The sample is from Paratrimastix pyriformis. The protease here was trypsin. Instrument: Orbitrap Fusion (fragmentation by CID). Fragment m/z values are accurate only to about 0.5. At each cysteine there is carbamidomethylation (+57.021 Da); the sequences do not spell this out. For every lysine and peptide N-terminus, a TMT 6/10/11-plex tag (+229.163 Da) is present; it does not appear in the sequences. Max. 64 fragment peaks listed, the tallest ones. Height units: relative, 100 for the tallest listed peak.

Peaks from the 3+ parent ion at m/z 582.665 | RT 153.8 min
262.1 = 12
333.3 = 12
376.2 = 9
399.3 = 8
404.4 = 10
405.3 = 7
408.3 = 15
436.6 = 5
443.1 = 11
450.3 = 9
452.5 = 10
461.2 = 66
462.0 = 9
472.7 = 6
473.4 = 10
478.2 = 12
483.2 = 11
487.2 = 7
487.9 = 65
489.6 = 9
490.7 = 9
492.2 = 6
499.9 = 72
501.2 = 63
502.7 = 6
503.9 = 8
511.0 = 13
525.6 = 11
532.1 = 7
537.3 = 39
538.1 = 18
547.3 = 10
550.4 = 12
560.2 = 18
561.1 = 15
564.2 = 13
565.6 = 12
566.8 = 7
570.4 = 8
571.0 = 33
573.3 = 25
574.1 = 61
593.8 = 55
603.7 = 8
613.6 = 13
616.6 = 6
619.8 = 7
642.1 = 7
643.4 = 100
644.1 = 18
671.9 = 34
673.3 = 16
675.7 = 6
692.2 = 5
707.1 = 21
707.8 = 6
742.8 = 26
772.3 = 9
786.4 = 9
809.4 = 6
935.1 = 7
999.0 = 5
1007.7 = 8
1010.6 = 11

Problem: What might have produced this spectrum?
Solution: TLQEAMAVLVGAASR
Confidence: very strong, 99%

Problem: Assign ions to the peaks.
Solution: 262.1 [y2]; 333.3 [y3]; 404.4 [y4]; 461.2 [y5]; 462.0 [y5 isotope]; 487.9 [y10²⁺ or b7²⁺]; 537.3 [b8²⁺]; 560.2 [y6]; 593.8 [b9²⁺]; 643.4 [b10²⁺]; 671.9 [b11²⁺]; 673.3 [y7]; 742.8 [b13²⁺]; 772.3 [b5 or y8]; 786.4 [b14²⁺]